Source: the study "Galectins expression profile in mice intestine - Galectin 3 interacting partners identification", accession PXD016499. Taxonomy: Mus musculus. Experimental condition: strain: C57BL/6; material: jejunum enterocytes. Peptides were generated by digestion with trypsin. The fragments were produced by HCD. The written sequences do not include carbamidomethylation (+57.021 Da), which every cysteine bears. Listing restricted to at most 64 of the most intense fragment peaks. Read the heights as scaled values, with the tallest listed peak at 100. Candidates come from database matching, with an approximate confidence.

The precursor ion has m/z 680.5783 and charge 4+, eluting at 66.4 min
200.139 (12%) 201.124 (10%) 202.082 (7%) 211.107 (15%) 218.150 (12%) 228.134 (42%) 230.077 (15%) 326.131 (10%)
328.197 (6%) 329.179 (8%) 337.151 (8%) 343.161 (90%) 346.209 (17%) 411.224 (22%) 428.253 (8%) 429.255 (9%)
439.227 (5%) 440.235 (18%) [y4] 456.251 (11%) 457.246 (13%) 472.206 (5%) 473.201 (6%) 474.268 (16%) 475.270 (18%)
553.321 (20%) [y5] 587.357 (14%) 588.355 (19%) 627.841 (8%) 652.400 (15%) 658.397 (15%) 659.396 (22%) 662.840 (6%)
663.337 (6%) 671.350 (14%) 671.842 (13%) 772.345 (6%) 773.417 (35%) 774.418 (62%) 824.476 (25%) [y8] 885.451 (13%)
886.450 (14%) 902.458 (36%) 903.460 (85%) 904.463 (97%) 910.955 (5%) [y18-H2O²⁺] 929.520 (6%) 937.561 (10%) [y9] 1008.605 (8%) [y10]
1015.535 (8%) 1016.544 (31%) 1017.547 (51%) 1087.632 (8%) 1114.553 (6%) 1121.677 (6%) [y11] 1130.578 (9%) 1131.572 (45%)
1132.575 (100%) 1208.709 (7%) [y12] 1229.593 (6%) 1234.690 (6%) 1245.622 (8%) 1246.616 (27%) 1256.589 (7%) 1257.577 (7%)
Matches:
- AVSGGYSCVTM[Dioxidation]GGDHSLAIGTIIGHAR: very low, 35%